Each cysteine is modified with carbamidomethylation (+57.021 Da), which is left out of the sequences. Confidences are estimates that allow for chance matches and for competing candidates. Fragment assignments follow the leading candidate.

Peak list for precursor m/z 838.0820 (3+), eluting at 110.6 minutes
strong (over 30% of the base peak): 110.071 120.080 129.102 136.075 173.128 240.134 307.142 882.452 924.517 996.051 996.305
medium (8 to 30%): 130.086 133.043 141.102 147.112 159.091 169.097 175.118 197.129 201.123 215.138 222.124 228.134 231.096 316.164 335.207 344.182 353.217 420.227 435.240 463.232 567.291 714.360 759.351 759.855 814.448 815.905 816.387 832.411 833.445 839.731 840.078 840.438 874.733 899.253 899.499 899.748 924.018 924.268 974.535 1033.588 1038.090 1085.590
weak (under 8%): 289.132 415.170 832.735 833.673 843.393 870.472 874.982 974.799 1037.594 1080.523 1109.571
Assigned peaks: Imm-H 110.071, Imm-F 120.080, y1-H2O 129.102, y1-NH3 130.086, Imm-C(cam) 133.043, Imm-Y 136.075, int(PA-CO) 141.102, y1 147.112, int(PA) 169.097, int(LT-H2O) 197.129, int(LT) 215.138, b2-H2O 222.124, int(NI) 228.134, int(TE) 231.096, b2 240.134, y2-H2O 289.132, y2 307.142, int(PAF) 316.164, b3-H2O 335.207, int(LTE) 344.182, b3 353.217, int(HYN) 415.170, y3 420.227, int(PAFF) 463.232, y4 567.291, y5 714.360, b12^2 759.351, b12^2+i 759.855, b13^2 815.905, precursor-NH3^3 832.411, y7 882.452, y17^2 1080.523, y9 1109.571
Best candidate: (pyro)-EKLTELMFEHYNIPAFFLCK [tentative, 55%]; anything else [tentative, 45%]
Neutral mass: 2511.224 Da

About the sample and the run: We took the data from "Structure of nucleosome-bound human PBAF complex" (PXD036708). The material is from Homo sapiens. Experimental condition: strain: Expi293F; material: purified recombinant PBAF complex bound to acetylated nucleosome; treatment: DSS cross-linking with ADP-BeF3. The peptides come from proteins digested with trypsin. Fragment spectra were generated by HCD and measured on Q Exactive.